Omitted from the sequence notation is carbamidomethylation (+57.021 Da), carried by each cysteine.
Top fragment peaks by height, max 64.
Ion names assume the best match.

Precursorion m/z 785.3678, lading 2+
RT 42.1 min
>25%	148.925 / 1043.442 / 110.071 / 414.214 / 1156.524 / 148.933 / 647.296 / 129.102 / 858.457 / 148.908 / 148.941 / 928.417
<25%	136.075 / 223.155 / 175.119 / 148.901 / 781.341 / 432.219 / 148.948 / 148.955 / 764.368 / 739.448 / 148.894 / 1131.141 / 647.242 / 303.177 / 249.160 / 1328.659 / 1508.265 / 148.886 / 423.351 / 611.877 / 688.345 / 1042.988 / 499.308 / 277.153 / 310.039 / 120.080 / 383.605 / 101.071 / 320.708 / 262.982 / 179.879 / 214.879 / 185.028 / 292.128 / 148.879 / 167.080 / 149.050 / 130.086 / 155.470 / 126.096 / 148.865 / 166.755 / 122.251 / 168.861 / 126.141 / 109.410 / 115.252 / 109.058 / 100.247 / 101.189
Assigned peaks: 175.119 y1; 303.177 y2; 432.219 y3; 781.341 y6; 928.417 y7; 1043.442 y8; 1156.524 y9; 647.296 y10++; 277.153 b2; 414.214 b3; 249.160 a2; 101.071 immonium Q; 110.071 immonium H; 120.080 immonium F; 136.075 immonium Y
Putative IDs:
  LYHIDFSFDEQR	confident
Modified residues: none; Molecular formula: C72H100N18O22; Intensity explained: 39%; Bond coverage: 8 of 11; Protein match: Phosphoribosylformylglycinamidine synthase (purL, A0A2G8IAN7); Organism: Prevotella intermedia; Observed mass: 1568.721 Da; Order taken from the database: L1-Y2, S7-D9

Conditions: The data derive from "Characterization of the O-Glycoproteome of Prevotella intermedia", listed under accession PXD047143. Biological source: Prevotella intermedia ATCC 25611 = DSM 20706. The sample: strain: ATCC 25611. Proteins were cut into peptides with trypsin. Mass spectrometer used: Orbitrap Fusion Lumos.